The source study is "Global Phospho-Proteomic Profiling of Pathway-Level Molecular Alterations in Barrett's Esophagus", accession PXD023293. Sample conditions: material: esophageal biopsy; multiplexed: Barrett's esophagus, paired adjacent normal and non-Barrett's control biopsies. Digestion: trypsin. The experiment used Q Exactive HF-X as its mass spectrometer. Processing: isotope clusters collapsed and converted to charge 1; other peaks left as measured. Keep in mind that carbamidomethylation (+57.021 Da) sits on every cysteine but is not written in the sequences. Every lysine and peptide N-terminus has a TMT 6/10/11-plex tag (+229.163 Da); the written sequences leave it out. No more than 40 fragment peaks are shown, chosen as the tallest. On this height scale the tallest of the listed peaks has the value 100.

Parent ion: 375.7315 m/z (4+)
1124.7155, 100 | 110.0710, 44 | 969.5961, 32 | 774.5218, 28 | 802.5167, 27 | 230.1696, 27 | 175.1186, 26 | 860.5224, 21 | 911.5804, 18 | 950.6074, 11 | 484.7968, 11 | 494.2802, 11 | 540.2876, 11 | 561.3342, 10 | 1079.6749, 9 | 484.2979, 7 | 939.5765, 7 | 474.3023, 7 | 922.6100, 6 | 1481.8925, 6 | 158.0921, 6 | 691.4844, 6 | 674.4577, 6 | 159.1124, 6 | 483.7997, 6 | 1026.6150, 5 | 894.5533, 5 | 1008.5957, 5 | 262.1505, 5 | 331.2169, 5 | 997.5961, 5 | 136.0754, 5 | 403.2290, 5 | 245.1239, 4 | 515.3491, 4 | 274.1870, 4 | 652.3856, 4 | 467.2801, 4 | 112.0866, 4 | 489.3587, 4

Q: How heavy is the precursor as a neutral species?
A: 1498.897 Da, found by subtracting 1.00728 from the m/z and multiplying the difference by 4.

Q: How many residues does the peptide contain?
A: Residues: 9.

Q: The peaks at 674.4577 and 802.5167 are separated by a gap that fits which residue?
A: The observed gap, 128.0590, agrees with the residue mass of glutamine (Q), 128.0586.

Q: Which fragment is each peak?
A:
110.0710	H immonium
112.0866	R-NH3 immonium
158.0921	y1-NH3
175.1186	y1
230.1696	intact tag
245.1239	y2-NH3
262.1505	y2
474.3023	y4
561.3342	y5
674.4577	b2
774.5218	a3
802.5167	b3
911.5804	a4
939.5765	b4
1008.5957	b5-H2O
1026.6150	b5

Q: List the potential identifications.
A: KSQHSVLSR [near certain]

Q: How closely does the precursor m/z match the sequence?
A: Against the calculated m/z of 375.7319, the error is -1.1 ppm.

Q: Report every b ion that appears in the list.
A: b2, b3, b4 and b5.

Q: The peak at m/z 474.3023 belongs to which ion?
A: Peak m/z 474.3023 -> y4: the last 4 residues (VLSR), charge 1+.

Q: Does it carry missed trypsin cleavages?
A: Yes: after K1 (1 in all).